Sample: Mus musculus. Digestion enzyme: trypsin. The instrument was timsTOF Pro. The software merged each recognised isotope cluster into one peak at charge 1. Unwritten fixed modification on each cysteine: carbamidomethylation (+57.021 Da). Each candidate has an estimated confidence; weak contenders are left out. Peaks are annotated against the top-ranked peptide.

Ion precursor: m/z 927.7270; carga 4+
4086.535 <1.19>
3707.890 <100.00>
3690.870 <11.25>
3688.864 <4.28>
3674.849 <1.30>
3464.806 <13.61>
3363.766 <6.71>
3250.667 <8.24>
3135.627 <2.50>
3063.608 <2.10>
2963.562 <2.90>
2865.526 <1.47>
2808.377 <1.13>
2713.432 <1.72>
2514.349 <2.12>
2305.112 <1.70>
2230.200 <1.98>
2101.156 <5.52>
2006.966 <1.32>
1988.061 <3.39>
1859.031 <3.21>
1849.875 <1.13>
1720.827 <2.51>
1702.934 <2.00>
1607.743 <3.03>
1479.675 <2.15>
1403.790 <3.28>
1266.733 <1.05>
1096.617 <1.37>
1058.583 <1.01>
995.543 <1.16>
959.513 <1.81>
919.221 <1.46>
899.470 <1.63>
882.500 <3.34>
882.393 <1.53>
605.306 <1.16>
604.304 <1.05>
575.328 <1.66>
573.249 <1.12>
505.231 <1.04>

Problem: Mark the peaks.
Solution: p 3707.890, y32 3464.806, y30 3250.667, y31 3363.766, y20 2101.156, y19 1988.061, y8 882.500, y13 1403.790, y18 1859.031, b14 1607.743, y27 2963.562, b15 1720.827, y29 3135.627, b13 1479.675, y16 1702.934, y25 2713.432, b21 2305.112, y5 575.328, b8 882.393, y10 1096.617, b26-H2O 2808.377, b16 1849.875, b5 573.249, y12 1266.733

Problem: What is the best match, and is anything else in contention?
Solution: NETLDATHLAEFHQIEGVIADHGLTLGHLMGVLR
Conf.: confident

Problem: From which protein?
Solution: Phenylalanine--tRNA ligase alpha subunit (Farsa, Q8C0C7), residues 359 to 392.

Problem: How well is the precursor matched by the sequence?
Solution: Calculation gives m/z 927.7295, hence an error of -2.7 ppm.

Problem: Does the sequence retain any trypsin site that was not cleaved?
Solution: The peptide contains none.